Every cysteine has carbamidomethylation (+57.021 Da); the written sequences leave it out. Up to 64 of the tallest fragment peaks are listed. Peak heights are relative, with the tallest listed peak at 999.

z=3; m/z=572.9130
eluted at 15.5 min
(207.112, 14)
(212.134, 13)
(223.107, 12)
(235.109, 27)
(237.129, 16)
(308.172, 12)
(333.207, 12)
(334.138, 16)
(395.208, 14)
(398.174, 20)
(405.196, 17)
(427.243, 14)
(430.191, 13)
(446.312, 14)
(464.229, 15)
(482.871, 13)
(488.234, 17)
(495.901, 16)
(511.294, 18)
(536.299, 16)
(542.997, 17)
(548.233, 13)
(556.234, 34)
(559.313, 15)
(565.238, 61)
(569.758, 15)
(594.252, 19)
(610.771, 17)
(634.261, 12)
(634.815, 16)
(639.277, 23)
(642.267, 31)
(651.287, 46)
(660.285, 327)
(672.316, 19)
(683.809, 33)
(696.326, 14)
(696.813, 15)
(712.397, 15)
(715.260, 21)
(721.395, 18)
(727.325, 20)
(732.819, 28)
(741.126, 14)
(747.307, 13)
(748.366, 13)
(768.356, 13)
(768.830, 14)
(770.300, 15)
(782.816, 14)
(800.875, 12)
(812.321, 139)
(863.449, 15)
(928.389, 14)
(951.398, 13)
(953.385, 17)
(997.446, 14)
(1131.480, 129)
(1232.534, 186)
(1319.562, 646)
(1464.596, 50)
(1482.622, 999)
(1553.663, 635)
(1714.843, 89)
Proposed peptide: YAYSTYRPCCYGR (99%)
Modified residues: only the fixed ones | Elemental formula: C75H105N21O22S2 | Precursor error: -0.7 ppm | Bond coverage: 8 of 12 | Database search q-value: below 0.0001 | Measured neutral mass: 1715.717 Da | Residues whose order the peaks leave open: Y6-R7, Y11-R13
Peaks accounted for: a2 (207.112), b2 (235.109), y3 (395.208), b3 (398.174), y10-H2O 2+ (651.287), y10 2+ (660.285), y5 (715.260), y11-H2O 2+ (732.819), y12-NH3 2+ (768.830), y6 (812.321), y7-NH3 (951.398), y8 (1131.480), y9 (1232.534), y10 (1319.562), y11-H2O (1464.596), y11 (1482.622), y12 (1553.663)

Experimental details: Sample: Mus musculus. Sample details: material: bone marrow myeloma cells; treatment: immunoprecipitation with anti-YBX1 antibody; extract: YBX1 immunoprecipitate, in-gel trypsin digest. The protein sample was treated with trypsin for digestion. MS2 spectra: CID, acquired on Q Exactive HF.